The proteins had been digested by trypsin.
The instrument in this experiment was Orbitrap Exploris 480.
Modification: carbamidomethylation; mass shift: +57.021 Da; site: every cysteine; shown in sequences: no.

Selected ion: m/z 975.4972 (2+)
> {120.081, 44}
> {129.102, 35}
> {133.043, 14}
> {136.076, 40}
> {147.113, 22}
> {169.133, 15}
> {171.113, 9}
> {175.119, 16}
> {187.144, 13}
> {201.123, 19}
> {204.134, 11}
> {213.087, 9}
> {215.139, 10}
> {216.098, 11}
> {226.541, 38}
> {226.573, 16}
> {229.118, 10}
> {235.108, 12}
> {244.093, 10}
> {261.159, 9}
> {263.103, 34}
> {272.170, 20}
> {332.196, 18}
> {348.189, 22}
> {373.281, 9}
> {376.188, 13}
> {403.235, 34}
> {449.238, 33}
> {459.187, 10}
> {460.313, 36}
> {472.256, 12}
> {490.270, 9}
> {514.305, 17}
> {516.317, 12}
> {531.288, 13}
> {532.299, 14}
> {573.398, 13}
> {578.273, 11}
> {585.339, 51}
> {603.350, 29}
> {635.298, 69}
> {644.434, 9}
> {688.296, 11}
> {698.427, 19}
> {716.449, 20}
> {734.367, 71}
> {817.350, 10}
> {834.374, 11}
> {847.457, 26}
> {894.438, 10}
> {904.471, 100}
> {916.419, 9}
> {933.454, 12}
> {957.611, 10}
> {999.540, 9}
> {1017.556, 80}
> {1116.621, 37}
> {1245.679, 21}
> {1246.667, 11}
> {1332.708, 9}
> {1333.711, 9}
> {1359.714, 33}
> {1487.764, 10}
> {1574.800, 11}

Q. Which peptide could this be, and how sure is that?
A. FDLSQNEVLGIVGETGSGK (confidence 0.99)

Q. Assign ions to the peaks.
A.
immonium F: 120.081
y1-H2O: 129.102
y1: 147.113
internal-LG: 171.113
internal-LS: 201.123
y2: 204.134
internal-SQ: 216.098
internal-DL: 229.118
a2: 235.108
internal-NE: 244.093
b2: 263.103
y4: 348.189
b3: 376.188
y5: 449.238
internal-SQNE: 459.187
y6: 578.273
y7: 635.298
b6-NH3: 688.296
y8: 734.367
b7: 834.374
y9: 847.457
y10: 904.471
y11-H2O: 999.540
y11: 1017.556
y12: 1116.621
y13: 1245.679
y14: 1359.714
y15: 1487.764
y16: 1574.800

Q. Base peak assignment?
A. What appears at m/z 904.471 is y10, namely the last 10 residues (GIVGETGSGK), charge 1+.

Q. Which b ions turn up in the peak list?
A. b2, b3 and b7.

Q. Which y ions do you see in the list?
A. y1, y2, y4, y5, y6, y7, y8, y9, y10, y11, y12, y13, y14, y15 and y16.

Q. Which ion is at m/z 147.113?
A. Ion y1 is the peak at m/z 147.113: the last residue (K), charge 1+.